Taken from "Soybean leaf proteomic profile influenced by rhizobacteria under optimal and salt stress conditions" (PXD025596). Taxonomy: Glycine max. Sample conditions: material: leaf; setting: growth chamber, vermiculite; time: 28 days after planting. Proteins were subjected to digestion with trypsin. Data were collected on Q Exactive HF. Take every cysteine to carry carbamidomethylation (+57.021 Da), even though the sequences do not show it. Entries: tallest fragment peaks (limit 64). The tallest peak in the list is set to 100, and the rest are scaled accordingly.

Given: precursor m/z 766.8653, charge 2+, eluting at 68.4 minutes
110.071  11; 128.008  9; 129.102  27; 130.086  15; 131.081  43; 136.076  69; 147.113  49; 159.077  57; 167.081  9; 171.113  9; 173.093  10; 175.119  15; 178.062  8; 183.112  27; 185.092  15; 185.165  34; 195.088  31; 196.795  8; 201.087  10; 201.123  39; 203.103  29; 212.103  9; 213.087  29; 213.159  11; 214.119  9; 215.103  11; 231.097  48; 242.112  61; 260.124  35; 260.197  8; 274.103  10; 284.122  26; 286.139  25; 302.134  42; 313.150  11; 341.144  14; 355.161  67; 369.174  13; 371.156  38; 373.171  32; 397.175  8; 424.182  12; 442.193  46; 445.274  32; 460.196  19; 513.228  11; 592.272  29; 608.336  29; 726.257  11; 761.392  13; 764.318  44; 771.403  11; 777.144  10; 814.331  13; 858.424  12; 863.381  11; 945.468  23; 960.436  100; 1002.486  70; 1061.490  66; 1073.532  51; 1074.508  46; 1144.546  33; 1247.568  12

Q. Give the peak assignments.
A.
m/z 147.113: y1 +K
m/z 260.197: y2 +I
m/z 445.274: y4 +NA
m/z 608.336: y5 +Y
m/z 771.403: y6 +Y
m/z 858.424: y7 +S
m/z 945.468: y8 +S
m/z 1002.486: y9 +G
m/z 1073.532: y10 +A
m/z 1144.546: y11 +A
m/z 159.077: b2 +SA
m/z 260.124: b3 +T
m/z 129.102: y1-H2O
m/z 130.086: y1-NH3
m/z 242.112: b3-H2O
m/z 371.156: b4-H2O
m/z 442.193: b5-H2O
m/z 513.228: b6-H2O
m/z 131.081: a2
m/z 173.093: int(AT)
m/z 201.087: int(EA)
m/z 203.103: int(TE-CO)
m/z 213.087: int(TE-H2O)
m/z 231.097: int(TE)
m/z 284.122: int(ATE-H2O)
m/z 302.134: int(ATE)
m/z 136.076: immonium Y

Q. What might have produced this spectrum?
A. SATEAAGSSYYNAIK (99%)
Looks chimeric with: GDISVTPVGDGCEVK (2+), giving b3 286.139, b4 373.171, y5 592.272, y10 1061.490